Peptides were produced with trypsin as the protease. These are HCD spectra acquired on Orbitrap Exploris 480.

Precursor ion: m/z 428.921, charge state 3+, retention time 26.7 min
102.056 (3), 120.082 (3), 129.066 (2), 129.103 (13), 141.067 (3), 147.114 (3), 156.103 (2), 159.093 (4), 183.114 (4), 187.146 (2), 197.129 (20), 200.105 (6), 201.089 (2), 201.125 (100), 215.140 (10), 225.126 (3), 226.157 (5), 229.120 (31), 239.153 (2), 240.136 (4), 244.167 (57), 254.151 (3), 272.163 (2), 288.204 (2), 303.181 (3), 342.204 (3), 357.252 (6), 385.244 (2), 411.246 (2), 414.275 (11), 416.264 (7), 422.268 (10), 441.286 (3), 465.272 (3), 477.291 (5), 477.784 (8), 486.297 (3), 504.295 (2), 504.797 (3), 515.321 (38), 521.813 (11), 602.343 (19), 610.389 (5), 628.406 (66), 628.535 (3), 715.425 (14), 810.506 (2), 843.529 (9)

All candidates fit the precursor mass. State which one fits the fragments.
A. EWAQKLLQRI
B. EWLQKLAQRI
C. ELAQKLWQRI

C: ELAQKLWQRI.

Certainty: 99%
Peak annotations: y2 at 288.204 | y3 at 416.264 | y4 at 602.343 | y5 at 715.425 | y6 at 843.529 | y6^2 at 422.268 | y7^2 at 486.297 | y8^2 at 521.813 | b6^2 at 342.204 | y7-NH3^2 at 477.784 | b2-H2O at 225.126 | a1 at 102.056 | a2 at 215.140 | int. LAQK at 441.286 | imm(W) at 159.093
Another precursor seems to contribute: DLLTGLPK, 2+, precursor 428.76. Ions: y1 at 147.114 | b2 at 229.120 | y2 at 244.167 | y3 at 357.252 | y4 at 414.275 | y5 at 515.321 | y6 at 628.406